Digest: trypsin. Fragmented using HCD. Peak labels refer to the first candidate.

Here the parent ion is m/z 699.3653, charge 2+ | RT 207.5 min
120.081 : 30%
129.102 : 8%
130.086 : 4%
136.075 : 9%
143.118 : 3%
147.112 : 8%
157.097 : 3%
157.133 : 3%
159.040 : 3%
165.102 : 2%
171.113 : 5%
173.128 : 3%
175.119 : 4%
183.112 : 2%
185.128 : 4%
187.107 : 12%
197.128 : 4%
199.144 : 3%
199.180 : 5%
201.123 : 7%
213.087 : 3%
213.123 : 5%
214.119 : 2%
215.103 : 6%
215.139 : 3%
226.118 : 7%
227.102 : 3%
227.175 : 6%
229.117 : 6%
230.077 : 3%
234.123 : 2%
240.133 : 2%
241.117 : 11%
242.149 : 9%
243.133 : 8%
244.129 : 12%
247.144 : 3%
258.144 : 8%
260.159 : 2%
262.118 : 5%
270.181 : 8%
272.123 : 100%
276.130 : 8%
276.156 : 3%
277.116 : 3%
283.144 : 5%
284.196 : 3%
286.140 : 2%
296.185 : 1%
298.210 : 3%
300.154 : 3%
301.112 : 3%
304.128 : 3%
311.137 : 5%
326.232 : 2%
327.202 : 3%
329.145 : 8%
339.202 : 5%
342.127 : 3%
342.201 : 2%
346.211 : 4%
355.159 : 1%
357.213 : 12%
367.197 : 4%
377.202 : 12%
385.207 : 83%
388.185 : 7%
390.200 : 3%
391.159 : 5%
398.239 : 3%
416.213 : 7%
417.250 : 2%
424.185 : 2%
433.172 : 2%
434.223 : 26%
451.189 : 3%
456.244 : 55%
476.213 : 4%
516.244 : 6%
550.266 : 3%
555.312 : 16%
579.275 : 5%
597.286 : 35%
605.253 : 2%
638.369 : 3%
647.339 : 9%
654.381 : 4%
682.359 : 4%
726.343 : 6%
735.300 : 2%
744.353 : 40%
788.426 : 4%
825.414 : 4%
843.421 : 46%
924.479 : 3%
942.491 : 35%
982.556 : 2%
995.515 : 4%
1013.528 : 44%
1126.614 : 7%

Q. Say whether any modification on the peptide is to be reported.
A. Yes. To be listed: carbamylation on the N-terminus.

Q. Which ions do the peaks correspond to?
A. 147.112 -> y1 +K, 276.156 -> y2 +E, 377.202 -> y3 +T, 434.223 -> y4 +G, 597.286 -> y5 +Y, 744.353 -> y6 +F, 843.421 -> y7 +V, 942.491 -> y8 +V, 1013.528 -> y9 +A, 1126.614 -> y10 +L, 159.040 -> b1 +[Carbamyl]-D, 272.123 -> b2 +L, 385.207 -> b3 +L, 456.244 -> b4 +A, 555.312 -> b5 +V, 654.381 -> b6 +V, 129.102 -> y1-H2O, 130.086 -> y1-NH3, 258.144 -> y2-H2O, 416.213 -> y4-H2O, 579.275 -> y5-H2O, 726.343 -> y6-H2O, 825.414 -> y7-H2O, 924.479 -> y8-H2O, 995.515 -> y9-H2O, 367.197 -> b3-H2O, 244.129 -> a2, 357.213 -> a3, 143.118 -> internal AV-CO, 157.133 -> internal LA-CO, 171.113 -> internal AV, 185.128 -> internal LA, 199.144 -> internal VV, 199.180 -> internal LL-CO, 227.175 -> internal LL, 247.144 -> internal VF, 270.181 -> internal AVV, 283.144 -> internal FY-CO, 284.196 -> internal LAV, 298.210 -> internal LLA, 311.137 -> internal FY, 346.211 -> internal VVF, 417.250 -> internal AVVF, 120.081 -> imm. F, 136.075 -> imm. Y

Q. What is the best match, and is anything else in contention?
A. [Carbamyl]-DLLAVVFYGTEK (prob. 99%)

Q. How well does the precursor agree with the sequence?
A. -5.6 ppm, based on a calculated m/z of 699.3692.